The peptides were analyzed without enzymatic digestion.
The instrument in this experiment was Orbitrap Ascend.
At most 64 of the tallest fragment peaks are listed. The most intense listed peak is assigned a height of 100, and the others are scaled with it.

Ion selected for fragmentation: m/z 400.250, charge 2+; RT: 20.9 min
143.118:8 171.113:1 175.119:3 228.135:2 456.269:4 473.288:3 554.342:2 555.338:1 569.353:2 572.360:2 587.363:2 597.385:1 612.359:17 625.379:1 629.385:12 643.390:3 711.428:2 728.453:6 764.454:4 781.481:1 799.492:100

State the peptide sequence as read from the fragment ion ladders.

At charge 2+, a precursor m/z of 400.250 gives a neutral mass of 798.485 Da.

Here is the y series, read from the C-terminus and starting from water plus a proton (19.018):
y1 175.119: +156.101 = R
y? 572.360: +397.241 = an unassigned stretch
y? 629.385: +57.025 = G
y? 728.453: +99.068 = V
Remainder from the last y ion to MH+: 71.04 = A

b series, N-terminal residue first, counted from a proton (1.007):
b2 171.113: +170.106 = perhaps A + V, or G + L/I (order unknown)
b3 228.135: +57.022 = G
b? 554.342: +326.207 = an unassigned stretch
b? 625.379: +71.037 = A
Delta mass, final b ion to full peptide (MH+ minus water): 156.10 = R

Result: AVG<326.207>AR, incomplete where a mass is shown.

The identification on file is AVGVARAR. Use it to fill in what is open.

326.207 = VAR (calculated 326.207)
The whole peptide comes to 798.482 Da, against 798.485 measured.

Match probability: 99%
Ion assignments:
  143.118 a2
  171.113 b2
  175.119 y1
  228.135 b3
  456.269 y4-NH3
  554.342 b6
  555.338 y5-NH3
  572.360 y5
  597.385 a7
  612.359 y6-NH3
  625.379 b7
  629.385 y6
  711.428 y7-NH3
  728.453 y7
  799.492 parent